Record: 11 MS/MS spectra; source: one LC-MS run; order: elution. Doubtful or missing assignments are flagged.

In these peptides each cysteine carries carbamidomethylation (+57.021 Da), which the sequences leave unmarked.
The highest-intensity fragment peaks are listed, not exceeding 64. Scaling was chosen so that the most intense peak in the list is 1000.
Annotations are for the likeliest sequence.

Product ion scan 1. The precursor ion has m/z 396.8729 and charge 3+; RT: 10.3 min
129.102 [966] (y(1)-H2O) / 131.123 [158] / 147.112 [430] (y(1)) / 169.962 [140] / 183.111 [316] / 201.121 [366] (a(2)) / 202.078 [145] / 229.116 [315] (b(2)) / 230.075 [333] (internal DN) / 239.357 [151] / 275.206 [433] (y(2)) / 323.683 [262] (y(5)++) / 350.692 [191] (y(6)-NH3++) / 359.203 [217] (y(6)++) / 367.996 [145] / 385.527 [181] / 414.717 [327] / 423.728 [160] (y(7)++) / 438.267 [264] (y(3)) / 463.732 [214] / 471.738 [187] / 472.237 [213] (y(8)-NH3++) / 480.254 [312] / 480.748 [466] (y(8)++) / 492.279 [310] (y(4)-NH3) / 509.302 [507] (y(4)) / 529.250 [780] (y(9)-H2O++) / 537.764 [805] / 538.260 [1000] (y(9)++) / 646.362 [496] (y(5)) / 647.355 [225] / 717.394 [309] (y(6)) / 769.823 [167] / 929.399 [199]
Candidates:
1. LDNQ[Deamidated]AHAYKK (confidence 55%)
2. LDN[Deamidated]QAHAYKK (confidence 40%)
These differ only in where the modification sits.

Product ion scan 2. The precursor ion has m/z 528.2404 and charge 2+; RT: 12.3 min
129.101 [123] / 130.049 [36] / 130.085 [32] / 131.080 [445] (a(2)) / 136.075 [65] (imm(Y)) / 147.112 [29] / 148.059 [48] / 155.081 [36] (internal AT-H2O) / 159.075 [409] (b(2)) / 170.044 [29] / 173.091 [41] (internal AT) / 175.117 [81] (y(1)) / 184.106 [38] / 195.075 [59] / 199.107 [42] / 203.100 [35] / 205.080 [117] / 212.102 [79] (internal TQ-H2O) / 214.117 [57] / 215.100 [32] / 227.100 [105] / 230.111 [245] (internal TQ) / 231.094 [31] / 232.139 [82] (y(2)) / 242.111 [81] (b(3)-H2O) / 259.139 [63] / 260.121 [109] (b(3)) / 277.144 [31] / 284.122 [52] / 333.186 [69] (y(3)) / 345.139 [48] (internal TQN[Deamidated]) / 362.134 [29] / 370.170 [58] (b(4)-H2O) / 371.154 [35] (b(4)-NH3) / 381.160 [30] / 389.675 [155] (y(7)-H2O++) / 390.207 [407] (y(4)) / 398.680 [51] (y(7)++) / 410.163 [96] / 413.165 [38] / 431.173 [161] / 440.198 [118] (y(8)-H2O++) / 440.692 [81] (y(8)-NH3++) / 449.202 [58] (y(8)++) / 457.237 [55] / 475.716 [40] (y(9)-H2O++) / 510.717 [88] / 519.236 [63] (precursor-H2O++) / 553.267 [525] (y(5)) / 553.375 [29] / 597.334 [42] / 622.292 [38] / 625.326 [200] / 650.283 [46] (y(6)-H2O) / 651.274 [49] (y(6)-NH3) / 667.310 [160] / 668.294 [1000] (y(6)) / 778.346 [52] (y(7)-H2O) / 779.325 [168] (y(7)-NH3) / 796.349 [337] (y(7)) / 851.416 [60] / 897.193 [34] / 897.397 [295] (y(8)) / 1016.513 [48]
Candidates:
1. SATQN[Deamidated]YGTGR (confidence 98%)
Modifications: deamidation on N5; Theoretical neutral mass: 1054.4680 Da; Matched intensity: 72%; Backbone bonds with an ion: 8 of 9; Residues whose order the peaks leave open: S1-A2

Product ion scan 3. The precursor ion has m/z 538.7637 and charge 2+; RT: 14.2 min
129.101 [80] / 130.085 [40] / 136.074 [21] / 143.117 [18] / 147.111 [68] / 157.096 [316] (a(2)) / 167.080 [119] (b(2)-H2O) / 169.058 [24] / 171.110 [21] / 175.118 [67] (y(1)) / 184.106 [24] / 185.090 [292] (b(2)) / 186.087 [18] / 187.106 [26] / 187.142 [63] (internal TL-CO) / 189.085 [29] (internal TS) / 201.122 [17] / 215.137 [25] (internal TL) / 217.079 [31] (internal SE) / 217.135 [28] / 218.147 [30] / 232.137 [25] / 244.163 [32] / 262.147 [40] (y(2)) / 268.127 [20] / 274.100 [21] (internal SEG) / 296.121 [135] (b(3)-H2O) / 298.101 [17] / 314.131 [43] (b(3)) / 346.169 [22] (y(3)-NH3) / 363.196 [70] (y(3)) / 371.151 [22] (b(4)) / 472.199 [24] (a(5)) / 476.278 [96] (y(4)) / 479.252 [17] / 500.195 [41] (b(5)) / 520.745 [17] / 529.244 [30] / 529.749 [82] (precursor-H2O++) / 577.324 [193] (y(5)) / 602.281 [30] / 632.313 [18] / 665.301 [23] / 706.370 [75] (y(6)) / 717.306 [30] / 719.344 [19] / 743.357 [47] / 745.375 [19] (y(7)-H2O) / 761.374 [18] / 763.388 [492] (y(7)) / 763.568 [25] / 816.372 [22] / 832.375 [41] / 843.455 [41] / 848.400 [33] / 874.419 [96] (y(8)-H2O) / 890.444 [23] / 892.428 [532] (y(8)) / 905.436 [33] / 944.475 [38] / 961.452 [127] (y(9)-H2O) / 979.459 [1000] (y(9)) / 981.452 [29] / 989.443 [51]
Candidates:
1. PSEGETLTSR (confidence 99%)
Modifications: none; Theoretical neutral mass: 1075.5146 Da; Matched intensity: 79%; Backbone bonds with an ion: 9 of 9; Residues whose order the peaks leave open: none

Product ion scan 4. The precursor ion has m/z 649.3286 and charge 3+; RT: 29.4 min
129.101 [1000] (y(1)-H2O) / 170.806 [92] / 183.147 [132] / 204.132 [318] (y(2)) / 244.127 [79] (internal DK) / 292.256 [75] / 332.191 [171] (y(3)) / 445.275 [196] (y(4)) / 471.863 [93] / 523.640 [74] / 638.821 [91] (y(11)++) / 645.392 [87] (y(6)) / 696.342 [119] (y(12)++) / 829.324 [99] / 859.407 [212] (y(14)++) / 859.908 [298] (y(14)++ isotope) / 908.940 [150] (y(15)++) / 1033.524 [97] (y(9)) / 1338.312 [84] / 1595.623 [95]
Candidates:
1. KVYYDKDCDLSIIQGK selected as M+1 (confidence 99%)
Modifications: only the fixed ones; Theoretical neutral mass: 1943.9663 Da; Matched intensity: 79%; Backbone bonds with an ion: 9 of 15; Residues whose order the peaks leave open: K6-D7, C8-L10, S11-I12, G15-K16

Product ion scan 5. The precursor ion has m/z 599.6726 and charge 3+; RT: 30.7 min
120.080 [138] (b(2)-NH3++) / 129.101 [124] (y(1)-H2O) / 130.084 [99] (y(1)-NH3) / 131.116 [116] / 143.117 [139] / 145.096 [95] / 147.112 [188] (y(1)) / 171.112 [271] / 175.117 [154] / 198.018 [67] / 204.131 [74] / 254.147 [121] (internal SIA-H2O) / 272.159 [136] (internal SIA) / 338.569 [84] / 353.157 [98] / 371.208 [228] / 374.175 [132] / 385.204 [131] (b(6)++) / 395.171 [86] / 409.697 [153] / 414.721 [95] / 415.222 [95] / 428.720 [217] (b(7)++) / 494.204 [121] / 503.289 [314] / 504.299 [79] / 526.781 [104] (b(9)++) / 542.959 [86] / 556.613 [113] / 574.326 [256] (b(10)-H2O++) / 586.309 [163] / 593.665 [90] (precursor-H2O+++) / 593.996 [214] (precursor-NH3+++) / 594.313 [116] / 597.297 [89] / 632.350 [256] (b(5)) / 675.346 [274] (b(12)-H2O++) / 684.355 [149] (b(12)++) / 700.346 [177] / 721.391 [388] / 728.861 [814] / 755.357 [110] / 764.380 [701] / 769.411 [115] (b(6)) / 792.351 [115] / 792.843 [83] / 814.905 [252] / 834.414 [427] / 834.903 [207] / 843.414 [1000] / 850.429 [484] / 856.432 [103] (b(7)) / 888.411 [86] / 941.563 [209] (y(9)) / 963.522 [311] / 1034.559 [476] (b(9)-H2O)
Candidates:
1. RVFQTHSPVIDSIAVK (confidence 75%)

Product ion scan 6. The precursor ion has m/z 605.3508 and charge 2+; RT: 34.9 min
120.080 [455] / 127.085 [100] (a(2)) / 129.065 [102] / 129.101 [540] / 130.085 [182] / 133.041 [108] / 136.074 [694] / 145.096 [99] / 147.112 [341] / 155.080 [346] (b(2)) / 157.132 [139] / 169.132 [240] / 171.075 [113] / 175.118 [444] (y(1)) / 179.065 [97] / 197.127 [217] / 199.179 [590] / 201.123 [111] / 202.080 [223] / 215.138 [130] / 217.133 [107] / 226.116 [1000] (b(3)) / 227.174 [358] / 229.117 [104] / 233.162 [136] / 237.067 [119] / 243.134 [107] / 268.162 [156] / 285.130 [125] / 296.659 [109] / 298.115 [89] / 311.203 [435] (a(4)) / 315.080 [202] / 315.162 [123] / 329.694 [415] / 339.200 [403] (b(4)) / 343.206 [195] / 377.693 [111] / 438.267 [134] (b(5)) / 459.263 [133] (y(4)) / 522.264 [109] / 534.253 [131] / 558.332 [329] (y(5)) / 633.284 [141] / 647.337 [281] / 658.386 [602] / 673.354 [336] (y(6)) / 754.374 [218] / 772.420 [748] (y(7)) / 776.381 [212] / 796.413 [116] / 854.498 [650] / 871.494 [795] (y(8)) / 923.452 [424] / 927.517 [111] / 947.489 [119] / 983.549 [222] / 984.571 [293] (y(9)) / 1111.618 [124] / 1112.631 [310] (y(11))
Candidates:
1. PGAIVVDVGINR (confidence 99%)
Modifications: none; Theoretical neutral mass: 1208.6877 Da; Matched intensity: 36%; Backbone bonds with an ion: 9 of 11; Residues whose order the peaks leave open: G9-N11

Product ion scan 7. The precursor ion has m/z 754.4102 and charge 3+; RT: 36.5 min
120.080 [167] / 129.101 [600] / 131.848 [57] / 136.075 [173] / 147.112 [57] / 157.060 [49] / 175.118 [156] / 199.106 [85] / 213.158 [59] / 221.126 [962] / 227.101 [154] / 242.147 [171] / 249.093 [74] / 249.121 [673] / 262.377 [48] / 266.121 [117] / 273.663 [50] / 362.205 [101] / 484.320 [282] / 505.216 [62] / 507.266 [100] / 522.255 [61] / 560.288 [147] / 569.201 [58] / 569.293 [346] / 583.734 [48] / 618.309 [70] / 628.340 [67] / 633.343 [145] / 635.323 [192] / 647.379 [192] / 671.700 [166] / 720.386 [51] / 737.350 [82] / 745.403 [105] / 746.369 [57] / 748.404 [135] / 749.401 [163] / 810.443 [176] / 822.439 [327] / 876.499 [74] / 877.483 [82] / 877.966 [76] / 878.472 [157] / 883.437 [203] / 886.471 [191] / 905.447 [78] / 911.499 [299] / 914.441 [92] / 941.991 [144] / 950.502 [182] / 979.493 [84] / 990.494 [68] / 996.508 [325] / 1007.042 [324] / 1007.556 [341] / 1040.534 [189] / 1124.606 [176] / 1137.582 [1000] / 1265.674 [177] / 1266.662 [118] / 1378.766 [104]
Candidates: no confident match

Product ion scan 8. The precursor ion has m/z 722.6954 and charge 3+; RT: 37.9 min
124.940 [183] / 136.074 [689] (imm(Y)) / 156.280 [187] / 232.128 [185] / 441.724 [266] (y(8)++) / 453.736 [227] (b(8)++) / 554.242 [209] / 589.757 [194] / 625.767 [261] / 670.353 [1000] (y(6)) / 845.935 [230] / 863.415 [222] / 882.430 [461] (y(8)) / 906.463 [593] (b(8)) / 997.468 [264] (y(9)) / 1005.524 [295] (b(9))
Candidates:
1. VLHVDLDNVYDPDPAQQAR selected as M+1 (confidence 90%)
Modifications: none; Theoretical neutral mass: 2164.0549 Da; Matched intensity: 69%; Backbone bonds with an ion: 5 of 18; Residues whose order the peaks leave open: V1-N8, P12-D13, P14-R19

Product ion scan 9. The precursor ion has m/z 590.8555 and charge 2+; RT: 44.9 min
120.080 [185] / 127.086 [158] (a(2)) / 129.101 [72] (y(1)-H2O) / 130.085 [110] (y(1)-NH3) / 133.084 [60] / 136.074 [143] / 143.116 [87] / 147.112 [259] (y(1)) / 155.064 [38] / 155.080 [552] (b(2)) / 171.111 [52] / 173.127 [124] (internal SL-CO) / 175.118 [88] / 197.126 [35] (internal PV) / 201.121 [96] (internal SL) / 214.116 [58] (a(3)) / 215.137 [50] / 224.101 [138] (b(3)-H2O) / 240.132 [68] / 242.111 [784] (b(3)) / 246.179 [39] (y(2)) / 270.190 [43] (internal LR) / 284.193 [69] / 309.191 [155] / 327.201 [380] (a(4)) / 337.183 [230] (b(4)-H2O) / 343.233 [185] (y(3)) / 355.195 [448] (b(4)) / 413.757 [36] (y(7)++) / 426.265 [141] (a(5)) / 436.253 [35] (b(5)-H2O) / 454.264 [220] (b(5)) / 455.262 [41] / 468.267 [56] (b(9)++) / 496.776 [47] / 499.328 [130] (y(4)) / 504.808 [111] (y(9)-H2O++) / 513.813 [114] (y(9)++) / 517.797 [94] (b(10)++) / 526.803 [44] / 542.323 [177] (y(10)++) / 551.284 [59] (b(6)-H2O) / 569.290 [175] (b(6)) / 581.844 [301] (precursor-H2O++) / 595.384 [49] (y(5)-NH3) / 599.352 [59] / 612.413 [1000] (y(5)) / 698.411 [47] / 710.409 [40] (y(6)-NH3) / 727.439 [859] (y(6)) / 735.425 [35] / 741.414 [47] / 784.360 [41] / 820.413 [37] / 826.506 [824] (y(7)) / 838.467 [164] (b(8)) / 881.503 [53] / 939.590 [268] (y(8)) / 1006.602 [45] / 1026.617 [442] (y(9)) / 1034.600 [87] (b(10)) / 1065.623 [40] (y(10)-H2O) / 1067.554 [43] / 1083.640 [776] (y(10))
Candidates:
1. PGSLVDLRPVK (confidence 99%)
Modifications: none; Theoretical neutral mass: 1179.6976 Da; Matched intensity: 87%; Backbone bonds with an ion: 10 of 10; Residues whose order the peaks leave open: none

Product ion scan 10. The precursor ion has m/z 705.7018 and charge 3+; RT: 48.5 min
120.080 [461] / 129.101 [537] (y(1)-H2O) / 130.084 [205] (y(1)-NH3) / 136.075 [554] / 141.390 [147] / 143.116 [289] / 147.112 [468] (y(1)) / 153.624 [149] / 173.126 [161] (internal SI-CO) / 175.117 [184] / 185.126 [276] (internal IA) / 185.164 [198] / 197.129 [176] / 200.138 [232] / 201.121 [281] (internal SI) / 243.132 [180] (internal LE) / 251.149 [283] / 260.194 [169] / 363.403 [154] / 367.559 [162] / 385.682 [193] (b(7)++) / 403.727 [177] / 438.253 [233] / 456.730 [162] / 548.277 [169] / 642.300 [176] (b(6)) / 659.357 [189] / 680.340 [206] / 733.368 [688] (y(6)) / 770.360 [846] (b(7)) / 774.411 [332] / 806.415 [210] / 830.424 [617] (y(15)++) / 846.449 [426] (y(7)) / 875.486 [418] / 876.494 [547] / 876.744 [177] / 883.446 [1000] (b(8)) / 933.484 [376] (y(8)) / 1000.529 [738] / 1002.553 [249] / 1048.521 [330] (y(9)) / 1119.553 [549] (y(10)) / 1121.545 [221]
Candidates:
1. KPETDAQLIADSISQ[Deamidated]QLEK (confidence 55%)
2. KPETDAQLIADSISQQ[Deamidated]LEK (confidence 40%)
These differ only in where the modification sits.

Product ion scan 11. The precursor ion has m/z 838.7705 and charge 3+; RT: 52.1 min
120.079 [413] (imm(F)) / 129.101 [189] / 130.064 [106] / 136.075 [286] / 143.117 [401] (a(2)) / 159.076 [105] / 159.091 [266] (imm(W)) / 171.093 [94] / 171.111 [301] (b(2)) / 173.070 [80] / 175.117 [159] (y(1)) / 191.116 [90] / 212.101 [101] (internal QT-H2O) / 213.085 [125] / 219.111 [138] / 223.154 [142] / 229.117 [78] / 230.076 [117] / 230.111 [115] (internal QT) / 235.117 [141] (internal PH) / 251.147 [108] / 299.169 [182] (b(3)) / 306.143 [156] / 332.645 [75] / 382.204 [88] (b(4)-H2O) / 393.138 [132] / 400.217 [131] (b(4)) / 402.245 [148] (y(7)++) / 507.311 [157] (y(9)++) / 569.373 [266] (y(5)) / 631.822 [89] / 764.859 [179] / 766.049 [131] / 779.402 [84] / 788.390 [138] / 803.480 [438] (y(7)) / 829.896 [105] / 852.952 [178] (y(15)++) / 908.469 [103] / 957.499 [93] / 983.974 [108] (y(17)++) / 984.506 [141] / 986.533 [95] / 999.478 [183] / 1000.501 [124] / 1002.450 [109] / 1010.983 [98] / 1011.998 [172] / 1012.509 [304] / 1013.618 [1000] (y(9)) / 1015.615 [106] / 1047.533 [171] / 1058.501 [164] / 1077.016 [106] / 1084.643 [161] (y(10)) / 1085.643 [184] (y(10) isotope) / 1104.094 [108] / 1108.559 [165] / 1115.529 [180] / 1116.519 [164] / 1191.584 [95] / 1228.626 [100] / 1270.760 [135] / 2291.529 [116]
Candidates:
1. AVQTFDFM[Oxidation]TADWAPLPHPLLAR selected as M+1 (confidence 85%)
Modifications: oxidation on M8; Theoretical neutral mass: 2512.2573 Da; Matched intensity: 46%; Backbone bonds with an ion: 10 of 21; Residues whose order the peaks leave open: A1-V2, D6-F7, M8-W12, P14-L15, P16-H17, P18-A21

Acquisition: The protein sample was treated with trypsin for digestion. The fragmentation method was HCD, and the measurements were made on Orbitrap Exploris 480.